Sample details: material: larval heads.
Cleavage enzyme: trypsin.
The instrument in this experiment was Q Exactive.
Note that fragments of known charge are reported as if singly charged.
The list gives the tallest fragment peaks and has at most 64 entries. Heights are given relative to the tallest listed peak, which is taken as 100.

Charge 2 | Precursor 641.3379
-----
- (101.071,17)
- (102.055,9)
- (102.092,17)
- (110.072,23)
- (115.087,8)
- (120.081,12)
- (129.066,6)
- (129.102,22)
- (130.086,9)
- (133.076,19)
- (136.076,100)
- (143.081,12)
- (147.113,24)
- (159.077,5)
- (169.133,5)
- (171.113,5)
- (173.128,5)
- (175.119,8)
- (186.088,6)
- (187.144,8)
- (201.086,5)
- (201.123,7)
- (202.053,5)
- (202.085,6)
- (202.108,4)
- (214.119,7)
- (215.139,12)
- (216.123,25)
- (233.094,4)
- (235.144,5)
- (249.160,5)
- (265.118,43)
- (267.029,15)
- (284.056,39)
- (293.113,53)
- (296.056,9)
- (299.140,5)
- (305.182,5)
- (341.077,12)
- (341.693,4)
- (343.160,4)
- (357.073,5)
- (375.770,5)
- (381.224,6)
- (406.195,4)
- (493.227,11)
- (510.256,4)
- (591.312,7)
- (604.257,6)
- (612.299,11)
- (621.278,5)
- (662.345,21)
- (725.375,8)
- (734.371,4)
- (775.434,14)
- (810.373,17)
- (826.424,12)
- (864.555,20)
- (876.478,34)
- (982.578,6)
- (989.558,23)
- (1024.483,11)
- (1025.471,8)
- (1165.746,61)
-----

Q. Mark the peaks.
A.
ion	m/z
y1 +K	147.113
y3 +GT	305.182
y6 +NTA	591.312
y7 +A	662.345
y8 +L	775.434
y9 +T	876.478
y10 +I	989.558
b2 +YE	293.113
b3 +I	406.195
y1-H2O	129.102
y1-NH3	130.086
a2	265.118
Imm-E	102.055
Imm-Y	136.076

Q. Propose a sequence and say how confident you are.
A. YEITLANTAGTK (confidence 99%)